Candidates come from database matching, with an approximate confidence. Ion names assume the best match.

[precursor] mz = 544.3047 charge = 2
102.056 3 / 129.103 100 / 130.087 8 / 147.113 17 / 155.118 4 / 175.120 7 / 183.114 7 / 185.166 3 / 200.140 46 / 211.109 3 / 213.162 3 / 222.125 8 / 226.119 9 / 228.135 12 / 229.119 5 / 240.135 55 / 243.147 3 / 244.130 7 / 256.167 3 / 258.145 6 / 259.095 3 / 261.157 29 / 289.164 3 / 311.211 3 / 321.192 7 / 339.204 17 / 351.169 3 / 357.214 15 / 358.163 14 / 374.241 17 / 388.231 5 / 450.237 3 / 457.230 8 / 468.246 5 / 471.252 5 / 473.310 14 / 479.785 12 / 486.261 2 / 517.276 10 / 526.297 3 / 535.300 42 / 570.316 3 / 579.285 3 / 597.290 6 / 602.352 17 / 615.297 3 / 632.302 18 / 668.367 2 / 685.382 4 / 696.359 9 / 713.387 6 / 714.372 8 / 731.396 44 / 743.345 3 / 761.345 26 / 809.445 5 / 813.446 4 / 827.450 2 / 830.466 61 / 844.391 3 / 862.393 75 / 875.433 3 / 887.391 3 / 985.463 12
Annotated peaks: 147.113 = y1 | 261.157 = y2 | 374.241 = y3 | 473.310 = y4 | 602.352 = y5 | 731.396 = y6 | 830.466 = y7 | 479.785 = y8(2+) | 258.145 = b2 | 357.214 = b3 | 486.261 = b4 | 615.297 = b5 | 714.372 = b6 | 827.450 = b7 | 471.252 = b8(2+) | 129.103 = y1-H2O | 130.087 = y1-NH3 | 243.147 = y2-H2O | 244.130 = y2-NH3 | 713.387 = y6-H2O | 813.446 = y7-NH3 | 240.135 = b2-H2O | 339.204 = b3-H2O | 468.246 = b4-H2O | 597.290 = b5-H2O | 696.359 = b6-H2O | 809.445 = b7-H2O | 102.056 = a1 | 535.300 = prec-H2O(2+) | 185.166 = VL-CO internal | 211.109 = VE-H2O internal | 213.162 = VL internal | 229.119 = VE internal | 259.095 = EE internal | 358.163 = VEE internal | 457.230 = VEEV internal
Best match: EKVEEVLNK
Confidence in the match: very strong
Modified residues: none
Elemental formula: C47H82N12O17
Calculated monoisotopic mass: 1086.5921 Da
Matched intensity: 66%
Neutral mass: 1086.595 Da
Another precursor seems to contribute: NLTEDEVNR, charge 2, m/z 545.27; its peaks: 175.120 = y1 | 228.135 = b2 | 289.164 = y2 | 388.231 = y3 | 517.276 = y4 | 632.302 = y5 | 761.345 = y6 | 862.393 = y7

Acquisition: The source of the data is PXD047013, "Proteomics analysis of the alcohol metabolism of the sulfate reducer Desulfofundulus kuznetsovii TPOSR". The sample originates from Desulfofundulus sp. TPOSR. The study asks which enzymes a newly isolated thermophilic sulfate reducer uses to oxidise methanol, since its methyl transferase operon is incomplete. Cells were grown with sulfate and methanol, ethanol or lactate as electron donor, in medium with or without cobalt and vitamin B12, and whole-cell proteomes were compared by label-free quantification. Conditions of this sample: strain: TPOSR (DSM 110707); genome: GCF_011393055.1; material: cells; treatment: lactate (20 mM) as electron donor; time: mid-exponential phase. Proteins were subjected to digestion with trypsin. Fragment spectra were generated by HCD and measured on Orbitrap Exploris 480.